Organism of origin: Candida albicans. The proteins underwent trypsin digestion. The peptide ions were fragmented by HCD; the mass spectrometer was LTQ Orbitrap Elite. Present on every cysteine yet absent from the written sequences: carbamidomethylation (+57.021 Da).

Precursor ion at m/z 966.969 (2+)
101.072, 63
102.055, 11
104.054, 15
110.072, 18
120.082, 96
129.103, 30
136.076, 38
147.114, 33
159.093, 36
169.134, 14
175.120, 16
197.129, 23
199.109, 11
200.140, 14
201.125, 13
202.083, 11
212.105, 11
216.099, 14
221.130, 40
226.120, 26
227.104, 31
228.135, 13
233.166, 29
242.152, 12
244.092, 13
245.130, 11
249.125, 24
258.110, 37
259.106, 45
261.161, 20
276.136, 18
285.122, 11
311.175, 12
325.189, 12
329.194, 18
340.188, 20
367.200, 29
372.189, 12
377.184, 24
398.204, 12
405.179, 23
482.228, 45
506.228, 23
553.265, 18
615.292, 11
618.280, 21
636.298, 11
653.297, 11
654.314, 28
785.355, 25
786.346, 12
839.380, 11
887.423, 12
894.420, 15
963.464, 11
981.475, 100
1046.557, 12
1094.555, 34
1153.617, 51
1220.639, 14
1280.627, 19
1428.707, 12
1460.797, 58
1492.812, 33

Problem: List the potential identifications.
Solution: {"TFQEFWLPVMTAN(+0.98)GYK": 0.99}

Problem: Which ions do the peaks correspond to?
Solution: imm(Q) 101.072; imm(E) 102.055; imm(M) 104.054; imm(F) 120.082; y(1)-H2O+ 129.103; imm(Y) 136.076; y(1)+ 147.114; imm(W) 159.093; int PV-CO 169.134; int PV 197.129; a(2)+ 221.130; int AN(+0.98)G 244.092; b(2)+ 249.125; int QE 258.110; int FQ 276.136; y(3)+ 367.200; b(3)+ 377.184; int FQE 405.179; y(4)+ 482.228; b(4)+ 506.228; y(5)+ 553.265; y(6)-H2O+ 636.298; b(5)+ 653.297; y(6)+ 654.314; y(7)+ 785.355; b(6)+ 839.380; y(9)-H2O+ 963.464; y(9)+ 981.475; y(10)+ 1094.555

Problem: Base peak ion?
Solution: At m/z 981.475 the ion is y(9)+, which denotes the last 9 residues (PVMTANGYK), charge 1+.

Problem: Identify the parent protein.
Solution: CCR4-Not complex 3'-5'-exoribonuclease subunit Ccr4 (CCR4, Q5A761), residues 512 to 527.